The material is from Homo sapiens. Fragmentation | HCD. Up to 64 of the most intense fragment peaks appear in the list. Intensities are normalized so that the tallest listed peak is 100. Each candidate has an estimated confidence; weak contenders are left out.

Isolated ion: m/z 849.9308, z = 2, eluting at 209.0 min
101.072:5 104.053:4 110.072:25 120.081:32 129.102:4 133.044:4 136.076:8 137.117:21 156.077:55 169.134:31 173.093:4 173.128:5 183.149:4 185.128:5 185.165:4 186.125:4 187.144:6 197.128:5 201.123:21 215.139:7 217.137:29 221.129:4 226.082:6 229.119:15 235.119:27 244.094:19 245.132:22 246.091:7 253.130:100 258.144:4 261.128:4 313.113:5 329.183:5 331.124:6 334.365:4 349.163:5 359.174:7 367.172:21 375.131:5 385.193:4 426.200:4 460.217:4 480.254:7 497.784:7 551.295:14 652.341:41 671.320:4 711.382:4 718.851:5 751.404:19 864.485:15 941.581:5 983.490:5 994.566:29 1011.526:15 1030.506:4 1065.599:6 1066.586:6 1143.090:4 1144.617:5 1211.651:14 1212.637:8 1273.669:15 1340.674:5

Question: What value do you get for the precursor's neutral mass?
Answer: 1697.847 Da, i.e. (m/z − 1.00728) × 2.

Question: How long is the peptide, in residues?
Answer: It contains 15 residues.

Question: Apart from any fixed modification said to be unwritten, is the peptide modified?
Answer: Yes: oxidation on M7.

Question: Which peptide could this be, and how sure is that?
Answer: LMNESLM[+15.9949]LVTALNPH (confident, 99%)

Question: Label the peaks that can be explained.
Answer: {"y1": 156.077, "y2": 253.130, "y3": 367.172, "y4": 480.254, "y5": 551.295, "y6": 652.341, "y7": 751.404, "y8": 864.485, "y9": 1011.526, "y11": 1211.651, "y12": 1340.674, "b2": 245.132, "b3": 359.174, "y2-H2O": 235.119, "y3-H2O": 349.163, "a2": 217.137, "internal TA": 173.093, "internal SL-CO": 173.128, "internal AL": 185.128, "internal SL": 201.123, "internal NE-H2O": 226.082, "internal NE": 244.094, "internal MN": 246.091, "internal LM[+15.9949]": 261.128, "internal NES-H2O": 313.113, "internal NES": 331.124, "internal MNE": 375.131, "M immonium": 104.053, "H immonium": 110.072}